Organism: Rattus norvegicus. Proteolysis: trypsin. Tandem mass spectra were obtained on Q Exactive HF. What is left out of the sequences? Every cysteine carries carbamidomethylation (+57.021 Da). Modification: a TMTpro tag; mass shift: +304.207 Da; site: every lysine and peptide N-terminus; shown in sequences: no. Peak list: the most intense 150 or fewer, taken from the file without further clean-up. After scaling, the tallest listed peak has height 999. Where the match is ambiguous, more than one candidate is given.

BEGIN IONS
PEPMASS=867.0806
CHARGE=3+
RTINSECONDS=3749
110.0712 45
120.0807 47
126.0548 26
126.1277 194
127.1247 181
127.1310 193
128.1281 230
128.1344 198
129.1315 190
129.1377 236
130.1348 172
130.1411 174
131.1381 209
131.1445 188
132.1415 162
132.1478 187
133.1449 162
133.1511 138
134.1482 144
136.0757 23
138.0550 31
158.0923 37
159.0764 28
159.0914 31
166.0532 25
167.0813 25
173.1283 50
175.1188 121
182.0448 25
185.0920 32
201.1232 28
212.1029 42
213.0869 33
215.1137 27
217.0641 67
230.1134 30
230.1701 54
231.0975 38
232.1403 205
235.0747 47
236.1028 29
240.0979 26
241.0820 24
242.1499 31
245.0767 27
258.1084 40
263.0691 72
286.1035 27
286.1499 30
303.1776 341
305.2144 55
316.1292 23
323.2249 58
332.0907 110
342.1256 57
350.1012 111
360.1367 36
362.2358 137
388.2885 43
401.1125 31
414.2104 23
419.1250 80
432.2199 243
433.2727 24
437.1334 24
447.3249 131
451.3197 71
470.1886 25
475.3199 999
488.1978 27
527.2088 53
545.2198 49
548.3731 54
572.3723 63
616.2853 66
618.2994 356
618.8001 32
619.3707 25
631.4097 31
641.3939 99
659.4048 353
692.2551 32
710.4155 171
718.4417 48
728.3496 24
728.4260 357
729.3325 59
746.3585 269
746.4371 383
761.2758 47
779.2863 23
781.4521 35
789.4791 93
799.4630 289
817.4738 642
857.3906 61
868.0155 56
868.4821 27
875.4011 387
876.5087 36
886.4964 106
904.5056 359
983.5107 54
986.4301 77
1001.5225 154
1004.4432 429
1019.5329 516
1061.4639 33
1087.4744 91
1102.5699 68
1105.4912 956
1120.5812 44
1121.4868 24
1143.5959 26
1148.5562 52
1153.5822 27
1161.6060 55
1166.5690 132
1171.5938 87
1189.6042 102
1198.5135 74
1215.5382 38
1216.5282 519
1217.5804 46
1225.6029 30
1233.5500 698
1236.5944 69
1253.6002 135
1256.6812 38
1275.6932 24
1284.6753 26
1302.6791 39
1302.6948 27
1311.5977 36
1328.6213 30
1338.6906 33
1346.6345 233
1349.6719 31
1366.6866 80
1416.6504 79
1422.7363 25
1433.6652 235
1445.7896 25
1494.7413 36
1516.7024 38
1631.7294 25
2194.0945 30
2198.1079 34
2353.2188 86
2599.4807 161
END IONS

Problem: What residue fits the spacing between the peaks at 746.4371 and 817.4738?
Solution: Observed difference: 71.0367. Matching residue: alanine (A). Residue mass: 71.0371.

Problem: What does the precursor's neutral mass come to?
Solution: That works out to 2598.220 Da: (m/z − 1.00728) × 3.

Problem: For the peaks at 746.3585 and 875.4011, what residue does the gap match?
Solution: Delta = 129.0426; match: glutamate (E) (residue mass 129.0426).

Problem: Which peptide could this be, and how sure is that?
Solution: GLPSSASDM(+15.99)SLQTEEQWEAGR
Match confidence: very strong

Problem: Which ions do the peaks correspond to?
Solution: 475.3199 [b2+], 1105.4912 [y9+], 1233.5500 [y10+], 817.4738 [b6+], 1216.5282 [y10-NH3+], 1019.5329 [b8+], 1004.4432 [y8+], 875.4011 [y7+], 746.4371 [b5+], 904.5056 [b7+], 728.4260 [b5-H2O+], 618.2994 [y5+], 659.4048 [b4+], 303.1776 [y3+], 799.4630 [b6-H2O+], 746.3585 [y6+], 432.2199 [y4+], 129.1377 [tag reporter], 1433.6652 [y12+], 1346.6345 [y11+], 128.1281 [tag reporter], 131.1381 [tag reporter], 232.1403 [y2+], 128.1344 [tag reporter], 126.1277 [tag reporter], 127.1310 [tag reporter], 129.1315 [tag reporter], 131.1445 [tag reporter], 132.1478 [tag reporter], 127.1247 [tag reporter], 130.1411 [tag reporter], 130.1348 [tag reporter], 133.1449 [tag reporter], 132.1415 [tag reporter], 1001.5225 [b8-H2O+], 134.1482 [tag reporter], 133.1511 [tag reporter], 362.2358 [b1+], 1253.6002 [b10+], 1166.5690 [b9+], 447.3249 [a2+], 175.1188 [y1+], 350.1012 [int(SDM(+15.99))], 332.0907 [int(SDM(+15.99)-H2O)], 886.4964 [b7-H2O+], 1189.6042 [b10-CH4SO+], 641.3939 [b4-H2O+], 789.4791 [a6+], 1087.4744 [y9-H2O+], 1366.6866 [b11+], 1416.6504 [y12-NH3+], 986.4301 [y8-H2O+], 263.0691 [int(DM(+15.99))], 1102.5699 [b9-CH4SO+], 217.0641 [int(M(+15.99)S-H2O)], 572.3723 [b3+], 857.3906 [y7-H2O+], 729.3325 [y6-NH3+], 305.2144 [whole tag], 1148.5562 [b9-H2O+], 173.1283 [int(SL-CO)], 545.2198 [int(PSSASD)], 718.4417 [a5+], 235.0747 [int(M(+15.99)S)], 212.1029 [int(QT-H2O)], 258.1084 [int(EQ)], 1302.6791 [b11-CH4SO+], 1215.5382 [y10-H2O+], 1516.7024 [y13-CH4SO+], 231.0975 [int(TE)], 158.0923 [y1-NH3+], 1494.7413 [b12+], 876.5087 [a7+], 213.0869 [int(TE-H2O)], 1338.6906 [a11+], 185.0920 [int(PS)], 631.4097 [a4+], 242.1499 [int(LQ)], 159.0914 [Imm-W], 1328.6213 [y11-H2O+], 286.1499 [y3-NH3+], 230.1134 [int(QT)], 1225.6029 [a10+], 201.1232 [int(SL)], 159.0764 [int(SA)], 215.1137 [y2-NH3+], 488.1978 [int(QTEE)], 240.0979 [int(EQ-H2O)], 167.0813 [int(PS-H2O)], 1631.7294 [y14-CH4SO+], 437.1334 [int(SDM(+15.99)S)], 728.3496 [y6-H2O+], 414.2104 [y4-H2O+], 316.1292 [int(WE)]

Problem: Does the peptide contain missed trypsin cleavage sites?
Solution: No missed sites.